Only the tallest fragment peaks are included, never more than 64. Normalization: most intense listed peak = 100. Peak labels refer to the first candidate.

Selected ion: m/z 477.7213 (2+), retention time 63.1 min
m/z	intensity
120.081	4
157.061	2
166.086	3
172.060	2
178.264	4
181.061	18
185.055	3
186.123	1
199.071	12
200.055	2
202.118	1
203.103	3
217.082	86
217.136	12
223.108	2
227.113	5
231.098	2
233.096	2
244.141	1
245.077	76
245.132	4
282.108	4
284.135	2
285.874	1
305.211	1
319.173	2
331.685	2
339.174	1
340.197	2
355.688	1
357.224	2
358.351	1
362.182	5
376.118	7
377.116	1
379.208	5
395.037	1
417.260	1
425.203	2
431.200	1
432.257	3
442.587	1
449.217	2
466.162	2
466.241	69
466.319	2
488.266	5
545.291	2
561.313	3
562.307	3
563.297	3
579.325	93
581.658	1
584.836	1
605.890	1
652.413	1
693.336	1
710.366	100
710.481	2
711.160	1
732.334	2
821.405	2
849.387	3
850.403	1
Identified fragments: 710.37 [y(6)]; 579.33 [y(5)]; 217.08 [a(2)]; 245.08 [b(2)]; 466.24 [y(4)]; 217.14 [internal ML-CO]; 376.12 [b(3)]; 379.21 [y(3)]; 362.18 [y(3)-NH3]; 488.27 [internal MLSR]; 120.08 [immonium F]; 245.13 [internal ML]; 561.31 [y(5)-H2O]; 166.09 [y(1)]; 357.22 [internal LSR]; 821.41 [y(7)-H2O]; 449.22 [y(4)-NH3]; 223.11 [y(2)]; 732.33 [b(6)]; 693.34 [y(6)-NH3]; 355.69 [y(6)(2+)]; 244.14 [internal SR]
Proposed sequence: DEMLSRGF, 0.99
Modified residues: none
Molecular formula: C40H63N11O14S
Share of listed intensity explained: 82%
Precursor neutral mass: 953.428 Da

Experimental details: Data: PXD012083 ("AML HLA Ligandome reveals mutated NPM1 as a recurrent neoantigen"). Biological source: Homo sapiens. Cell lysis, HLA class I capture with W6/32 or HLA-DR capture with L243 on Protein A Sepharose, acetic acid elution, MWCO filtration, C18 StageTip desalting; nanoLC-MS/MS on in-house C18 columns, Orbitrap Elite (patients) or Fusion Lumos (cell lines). Recorded for this sample: clinical group: acute myeloid leukemia; extract: HLA-bound peptides (immunoprecipitation). No enzymatic digestion preceded the measurement of these peptides. Fragmentation was done with HCD.